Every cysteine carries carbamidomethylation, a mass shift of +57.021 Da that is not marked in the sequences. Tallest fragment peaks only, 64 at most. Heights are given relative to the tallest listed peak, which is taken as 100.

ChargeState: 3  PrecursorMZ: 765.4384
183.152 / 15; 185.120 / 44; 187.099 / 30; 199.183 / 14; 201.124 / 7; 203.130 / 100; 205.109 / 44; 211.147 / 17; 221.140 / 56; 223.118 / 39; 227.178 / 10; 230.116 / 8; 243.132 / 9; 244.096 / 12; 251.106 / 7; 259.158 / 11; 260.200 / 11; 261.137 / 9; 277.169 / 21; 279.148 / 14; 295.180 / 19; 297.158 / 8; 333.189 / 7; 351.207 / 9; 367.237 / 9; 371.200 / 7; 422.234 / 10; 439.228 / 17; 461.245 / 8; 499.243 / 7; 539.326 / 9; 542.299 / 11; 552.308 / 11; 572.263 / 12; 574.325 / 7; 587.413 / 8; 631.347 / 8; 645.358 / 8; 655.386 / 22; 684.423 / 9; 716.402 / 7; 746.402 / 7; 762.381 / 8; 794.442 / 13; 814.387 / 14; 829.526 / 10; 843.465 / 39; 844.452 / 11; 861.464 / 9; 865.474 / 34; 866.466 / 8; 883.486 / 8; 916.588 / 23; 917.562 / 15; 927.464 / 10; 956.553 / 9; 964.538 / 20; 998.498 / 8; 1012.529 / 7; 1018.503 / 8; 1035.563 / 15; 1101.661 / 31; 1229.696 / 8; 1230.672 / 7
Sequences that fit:
1. YSPLLAAFTTQGQSELTLLLK (strong)
Modified residues: none; Calculated mass: 2293.2569 Da; Precursor mass error: +15.9 ppm; Explained intensity: 15%; Bonds covered: 12 of 20; Organism: Homo sapiens; Neutral mass: 2293.293 Da; Specificity: one end was not made by the enzyme; Order not shown by the fragments: Y1-S2, P3-L4, F8-T9, G12-Q13, E15-L16, T17-L19, L20-K21
Fragment ions: 251.106 b2; 260.200 y2; 461.245 b4; 574.325 b5; 587.413 y5; 645.358 b6; 716.402 b7; 829.526 y7; 916.588 y8; 964.538 b9; 1101.661 y10; 1229.696 y11

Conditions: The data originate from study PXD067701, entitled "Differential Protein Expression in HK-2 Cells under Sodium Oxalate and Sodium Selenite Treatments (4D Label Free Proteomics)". The biological material was derived from Homo sapiens. Experimental condition: strain: HK-2; material: cells. Digest: trypsin. Acquisition details: instrument Q Exactive, fragmentation HCD.